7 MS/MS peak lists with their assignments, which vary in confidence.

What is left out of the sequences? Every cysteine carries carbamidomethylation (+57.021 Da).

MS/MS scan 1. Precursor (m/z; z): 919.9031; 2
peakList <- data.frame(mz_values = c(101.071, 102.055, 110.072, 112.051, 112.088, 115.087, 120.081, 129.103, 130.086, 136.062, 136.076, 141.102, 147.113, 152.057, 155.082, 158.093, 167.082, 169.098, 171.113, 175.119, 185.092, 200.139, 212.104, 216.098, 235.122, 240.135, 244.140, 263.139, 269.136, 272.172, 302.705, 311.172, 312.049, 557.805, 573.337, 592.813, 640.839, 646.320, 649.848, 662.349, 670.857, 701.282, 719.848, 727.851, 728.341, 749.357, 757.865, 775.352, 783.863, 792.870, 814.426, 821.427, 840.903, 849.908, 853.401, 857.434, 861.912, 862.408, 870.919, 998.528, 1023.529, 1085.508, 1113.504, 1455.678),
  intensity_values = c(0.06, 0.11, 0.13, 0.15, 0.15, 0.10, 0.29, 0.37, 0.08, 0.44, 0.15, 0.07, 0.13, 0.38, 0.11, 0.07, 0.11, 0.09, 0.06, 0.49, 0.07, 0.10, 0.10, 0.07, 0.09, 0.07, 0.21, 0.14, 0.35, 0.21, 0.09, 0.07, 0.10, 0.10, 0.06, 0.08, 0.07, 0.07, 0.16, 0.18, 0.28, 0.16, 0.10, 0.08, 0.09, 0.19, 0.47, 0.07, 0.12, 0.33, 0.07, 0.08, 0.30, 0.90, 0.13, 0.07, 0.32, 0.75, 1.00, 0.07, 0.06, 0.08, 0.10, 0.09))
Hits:
1) (pyro)-QSSDSGRPMAIPMRS(ph)R | highly likely, 90%
Precursor neutral mass: 1837.792 Da
Order taken from the database: Q1-D4, S5-R7, P8-I11, P12-R14
Identified fragments: 175.119 y_1, 719.848 y_12^2+, 701.282 b_7, 1113.504 b_11, 749.357 b_14^2+, 158.093 y_1-17, 244.140 y_2-98, 670.857 y_12-98^2+, 783.863 b_15-98^2+, 1085.508 a_11, 870.919 precursor-98^2+, 101.071 imm(Q), 112.088 imm(R-17)

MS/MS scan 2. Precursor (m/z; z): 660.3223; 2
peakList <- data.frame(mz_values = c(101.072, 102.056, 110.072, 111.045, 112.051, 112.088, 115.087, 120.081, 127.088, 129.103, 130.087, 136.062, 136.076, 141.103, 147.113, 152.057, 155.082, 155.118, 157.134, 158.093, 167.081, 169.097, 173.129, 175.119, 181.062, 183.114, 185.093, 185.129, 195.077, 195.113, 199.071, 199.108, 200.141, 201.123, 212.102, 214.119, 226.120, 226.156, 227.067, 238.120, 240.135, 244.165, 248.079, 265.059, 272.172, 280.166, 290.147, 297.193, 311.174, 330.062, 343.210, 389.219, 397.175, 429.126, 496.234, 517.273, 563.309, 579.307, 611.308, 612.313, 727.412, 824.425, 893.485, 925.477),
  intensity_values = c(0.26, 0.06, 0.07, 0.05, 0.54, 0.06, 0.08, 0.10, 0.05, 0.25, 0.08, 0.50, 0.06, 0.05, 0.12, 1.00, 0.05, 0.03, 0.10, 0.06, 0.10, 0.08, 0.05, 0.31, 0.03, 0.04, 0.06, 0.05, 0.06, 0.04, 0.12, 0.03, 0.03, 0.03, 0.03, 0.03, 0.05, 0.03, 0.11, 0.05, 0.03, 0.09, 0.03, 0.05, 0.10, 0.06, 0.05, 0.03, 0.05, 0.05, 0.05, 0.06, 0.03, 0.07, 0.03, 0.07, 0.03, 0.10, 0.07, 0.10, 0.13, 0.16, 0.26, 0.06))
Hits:
1) LSQPS(ph)PIQVDR | highly likely, 95%
Precursor neutral mass: 1318.630 Da
Order taken from the database: L1-S2, P4-S5, P6-I7
Identified fragments: 175.119 y_1, 290.147 y_2, 389.219 y_3, 517.273 y_4, 727.412 y_6, 496.234 y_8^2+, 201.123 b_2, 158.093 y_1-17, 893.485 y_8-98, 183.114 b_2-18, 311.174 b_3-18, 173.129 a_2, 101.072 imm(Q), 112.088 imm(R-17)

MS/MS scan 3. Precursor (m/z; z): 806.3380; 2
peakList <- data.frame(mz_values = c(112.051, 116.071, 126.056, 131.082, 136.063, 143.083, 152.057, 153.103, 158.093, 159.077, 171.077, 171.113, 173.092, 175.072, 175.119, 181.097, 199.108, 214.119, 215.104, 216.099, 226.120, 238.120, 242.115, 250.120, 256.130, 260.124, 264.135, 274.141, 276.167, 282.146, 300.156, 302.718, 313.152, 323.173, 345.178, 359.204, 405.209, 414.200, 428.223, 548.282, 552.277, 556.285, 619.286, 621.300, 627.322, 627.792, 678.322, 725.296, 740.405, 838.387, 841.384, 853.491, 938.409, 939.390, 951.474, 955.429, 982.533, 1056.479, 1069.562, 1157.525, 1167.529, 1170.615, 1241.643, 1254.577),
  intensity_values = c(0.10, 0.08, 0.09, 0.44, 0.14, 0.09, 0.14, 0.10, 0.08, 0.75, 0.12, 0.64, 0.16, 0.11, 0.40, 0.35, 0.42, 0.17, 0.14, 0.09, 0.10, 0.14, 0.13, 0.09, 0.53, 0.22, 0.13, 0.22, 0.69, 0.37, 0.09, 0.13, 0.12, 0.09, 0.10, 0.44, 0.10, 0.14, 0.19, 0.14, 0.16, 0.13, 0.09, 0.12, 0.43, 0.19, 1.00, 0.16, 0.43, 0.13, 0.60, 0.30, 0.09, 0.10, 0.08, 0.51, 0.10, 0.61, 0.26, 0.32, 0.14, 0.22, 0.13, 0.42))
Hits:
1) SATPTTNYGS(ph)FETR | almost certain, 99%
Precursor neutral mass: 1610.661 Da
Order taken from the database: S1-A2, P4-S10
Identified fragments: 175.119 y_1, 276.167 y_2, 405.209 y_3, 552.277 y_4, 159.077 b_2, 260.124 b_3, 158.093 y_1-17, 621.300 y_5-98, 678.322 y_6-98, 841.384 y_7-98, 955.429 y_8-98, 1056.479 y_9-98, 1157.525 y_10-98, 1254.577 y_11-98, 627.792 y_11-98^2+, 242.115 b_3-18, 131.082 a_2, 171.113 internal-TP-28, 173.092 internal-AT, 181.097 internal-TP-18, 199.108 internal-TP, 216.099 internal-TN, 282.146 internal-TPT-18, 300.156 internal-TPT, 414.200 internal-PTTN

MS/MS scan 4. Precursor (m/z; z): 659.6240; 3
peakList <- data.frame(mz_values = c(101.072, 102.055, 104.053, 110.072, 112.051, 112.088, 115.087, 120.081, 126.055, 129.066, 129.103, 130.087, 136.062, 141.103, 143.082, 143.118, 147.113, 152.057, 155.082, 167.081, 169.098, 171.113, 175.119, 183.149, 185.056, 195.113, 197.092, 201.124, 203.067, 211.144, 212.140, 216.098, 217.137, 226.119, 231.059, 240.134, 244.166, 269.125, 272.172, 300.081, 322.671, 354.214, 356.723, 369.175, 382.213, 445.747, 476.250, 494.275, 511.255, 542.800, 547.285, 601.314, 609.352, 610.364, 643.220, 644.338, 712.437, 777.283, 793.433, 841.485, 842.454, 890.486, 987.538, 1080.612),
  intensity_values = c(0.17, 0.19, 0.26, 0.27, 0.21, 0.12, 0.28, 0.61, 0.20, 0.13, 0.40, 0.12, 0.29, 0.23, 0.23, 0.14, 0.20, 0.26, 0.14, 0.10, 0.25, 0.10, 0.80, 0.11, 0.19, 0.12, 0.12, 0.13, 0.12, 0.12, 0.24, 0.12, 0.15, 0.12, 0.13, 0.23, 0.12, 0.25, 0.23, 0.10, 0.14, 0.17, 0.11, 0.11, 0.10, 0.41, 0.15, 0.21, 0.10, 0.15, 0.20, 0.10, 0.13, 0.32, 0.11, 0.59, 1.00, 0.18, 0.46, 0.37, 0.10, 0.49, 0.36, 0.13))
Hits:
1) S(ph)STM(ox)GADFPPPPSPHSLR | about even, 40%
2) SS(ph)TM(ox)GADFPPPPSPHSLR | less likely, 25%
3) SST(ph)M(ox)GADFPPPPSPHSLR | less likely, 20%
Too few site-determining ions to place the modification firmly.
Precursor neutral mass: 1975.850 Da
Identified fragments, taking the likeliest candidate: 175.119 y_1, 609.352 y_5, 793.433 y_7, 890.486 y_8, 445.747 y_8^2+, 987.538 y_9, 494.275 y_9^2+, 542.800 y_10^2+, 476.250 internal-PPPPS, 104.053 imm(M), 110.072 imm(H), 112.088 imm(R-17), 120.081 imm(F)

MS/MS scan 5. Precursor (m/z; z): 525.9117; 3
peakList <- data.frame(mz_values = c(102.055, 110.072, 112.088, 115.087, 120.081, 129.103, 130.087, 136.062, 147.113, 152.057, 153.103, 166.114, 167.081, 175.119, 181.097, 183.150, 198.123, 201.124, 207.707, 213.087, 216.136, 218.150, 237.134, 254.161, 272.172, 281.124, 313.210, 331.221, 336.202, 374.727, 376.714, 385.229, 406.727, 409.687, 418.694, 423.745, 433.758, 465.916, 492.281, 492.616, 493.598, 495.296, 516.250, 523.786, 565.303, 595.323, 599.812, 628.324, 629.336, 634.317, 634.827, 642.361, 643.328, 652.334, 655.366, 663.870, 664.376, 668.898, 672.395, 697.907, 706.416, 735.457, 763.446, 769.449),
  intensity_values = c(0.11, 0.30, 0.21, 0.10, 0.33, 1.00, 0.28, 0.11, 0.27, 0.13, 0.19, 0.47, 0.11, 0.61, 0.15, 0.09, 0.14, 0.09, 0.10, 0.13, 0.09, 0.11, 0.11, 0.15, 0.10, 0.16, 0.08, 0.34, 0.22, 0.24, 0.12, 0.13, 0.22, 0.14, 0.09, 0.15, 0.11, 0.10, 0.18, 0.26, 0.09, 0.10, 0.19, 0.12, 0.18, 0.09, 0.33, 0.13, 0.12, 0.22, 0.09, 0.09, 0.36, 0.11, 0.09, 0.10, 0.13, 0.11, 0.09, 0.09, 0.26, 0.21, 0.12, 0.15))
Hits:
1) KSS(ph)M(ox)AESLLSDRR | more likely than not, 70%
2) KS(ph)SM(ox)AESLLSDRR | less likely, 15%
Too few site-determining ions to place the modification firmly.
Precursor neutral mass: 1574.713 Da
Identified fragments, taking the likeliest candidate: 175.119 y_1, 331.221 y_2, 166.114 y_2^2+, 423.745 y_7^2+, 523.786 y_9^2+, 216.136 b_2, 313.210 y_2-18, 516.250 y_4-17, 629.336 y_5-17, 198.123 b_2-18, 102.055 imm(E), 112.088 imm(R-17)

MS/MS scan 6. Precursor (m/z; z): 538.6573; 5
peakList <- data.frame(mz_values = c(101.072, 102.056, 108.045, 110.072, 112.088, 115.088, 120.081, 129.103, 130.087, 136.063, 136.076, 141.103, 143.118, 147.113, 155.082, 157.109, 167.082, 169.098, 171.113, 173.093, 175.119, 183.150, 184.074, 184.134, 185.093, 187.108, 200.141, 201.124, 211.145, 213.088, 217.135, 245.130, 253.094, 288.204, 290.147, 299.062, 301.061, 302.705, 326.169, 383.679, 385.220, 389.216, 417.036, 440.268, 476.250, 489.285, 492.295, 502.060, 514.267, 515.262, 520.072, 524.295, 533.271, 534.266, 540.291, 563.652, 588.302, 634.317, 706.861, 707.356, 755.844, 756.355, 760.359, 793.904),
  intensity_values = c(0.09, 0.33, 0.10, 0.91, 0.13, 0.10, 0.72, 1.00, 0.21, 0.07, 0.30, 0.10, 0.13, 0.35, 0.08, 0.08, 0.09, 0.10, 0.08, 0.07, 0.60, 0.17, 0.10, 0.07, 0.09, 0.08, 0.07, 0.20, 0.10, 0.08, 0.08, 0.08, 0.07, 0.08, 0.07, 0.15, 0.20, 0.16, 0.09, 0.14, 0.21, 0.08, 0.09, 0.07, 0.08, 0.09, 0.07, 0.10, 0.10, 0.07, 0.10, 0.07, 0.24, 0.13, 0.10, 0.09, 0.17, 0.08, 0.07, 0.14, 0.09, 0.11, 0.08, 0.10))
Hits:
1) RIDEHDIARS(ph)PGTVGLEETGSVDR | highly likely, 95%
Precursor neutral mass: 2688.250 Da
Order taken from the database: R1-D3, I7-E18
Identified fragments: 175.119 y_1, 290.147 y_2, 389.216 y_3, 476.250 y_4, 533.271 y_5, 634.317 y_6, 385.220 b_3, 514.267 b_4, 326.169 b_5^2+, 383.679 b_6^2+, 157.109 y_1-18, 515.262 y_5-18, 588.302 b_10-98^2+, 755.844 b_13-18^2+, 793.904 b_15-98^2+, 102.056 imm(E), 110.072 imm(H), 112.088 imm(R-17)

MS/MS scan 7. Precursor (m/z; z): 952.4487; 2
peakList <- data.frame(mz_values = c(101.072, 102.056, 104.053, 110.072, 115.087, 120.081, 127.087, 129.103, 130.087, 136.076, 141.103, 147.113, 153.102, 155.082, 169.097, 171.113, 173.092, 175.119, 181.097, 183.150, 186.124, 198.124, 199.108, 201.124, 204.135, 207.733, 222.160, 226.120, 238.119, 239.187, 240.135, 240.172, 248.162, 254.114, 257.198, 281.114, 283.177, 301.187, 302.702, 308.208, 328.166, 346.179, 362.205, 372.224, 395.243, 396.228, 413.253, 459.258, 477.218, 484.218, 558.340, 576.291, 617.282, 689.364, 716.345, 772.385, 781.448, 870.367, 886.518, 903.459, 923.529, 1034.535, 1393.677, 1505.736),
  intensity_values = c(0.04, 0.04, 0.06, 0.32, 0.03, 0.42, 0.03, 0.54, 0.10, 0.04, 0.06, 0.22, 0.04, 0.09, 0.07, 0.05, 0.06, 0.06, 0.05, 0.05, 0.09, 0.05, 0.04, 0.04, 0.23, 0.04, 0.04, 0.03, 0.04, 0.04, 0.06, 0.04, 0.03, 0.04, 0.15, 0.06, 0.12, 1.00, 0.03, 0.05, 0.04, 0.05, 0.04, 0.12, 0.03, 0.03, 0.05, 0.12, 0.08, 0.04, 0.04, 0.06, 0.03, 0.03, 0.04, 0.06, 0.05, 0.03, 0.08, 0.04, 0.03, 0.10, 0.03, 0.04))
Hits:
1) KKSS(ph)PMMPTFMVSAPGK | more likely than not, 70%
2) KKS(ph)SPMMPTFMVSAPGK | less likely, 25%
Too few site-determining ions to place the modification firmly.
Precursor neutral mass: 1902.883 Da
Identified fragments, taking the likeliest candidate: 147.113 y_1, 204.135 y_2, 301.187 y_3, 372.224 y_4, 459.258 y_5, 689.364 y_7, 1034.535 y_10, 1393.677 y_13, 257.198 b_2, 870.367 b_7, 484.218 b_8^2+, 129.103 y_1-18, 130.087 y_1-17, 186.124 y_2-18, 283.177 y_3-18, 239.187 b_2-18, 240.172 b_2-17, 413.253 b_4-98, 772.385 b_7-98, 1505.736 b_14-98, 903.459 precursor-98^2+, 127.087 internal-PG-28, 141.103 internal-AP-28, 155.082 internal-PG, 169.097 internal-AP, 171.113 internal-PT-28, 181.097 internal-PT-18, 199.108 internal-PT, 226.120 internal-APG, 328.166 internal-PTF-18, 346.179 internal-PTF, 477.218 internal-MPTF, 576.291 internal-PTFMV, 104.053 imm(M), 120.081 imm(F)

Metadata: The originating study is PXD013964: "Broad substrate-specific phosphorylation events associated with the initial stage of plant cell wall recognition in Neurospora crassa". This one is from Neurospora crassa. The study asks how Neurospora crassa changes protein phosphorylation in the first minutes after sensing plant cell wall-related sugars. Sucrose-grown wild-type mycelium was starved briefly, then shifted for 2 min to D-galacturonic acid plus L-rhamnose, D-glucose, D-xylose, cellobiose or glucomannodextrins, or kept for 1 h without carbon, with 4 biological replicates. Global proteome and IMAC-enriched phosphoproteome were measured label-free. Proteins were subjected to digestion with trypsin. Tandem mass spectra were obtained on Q Exactive.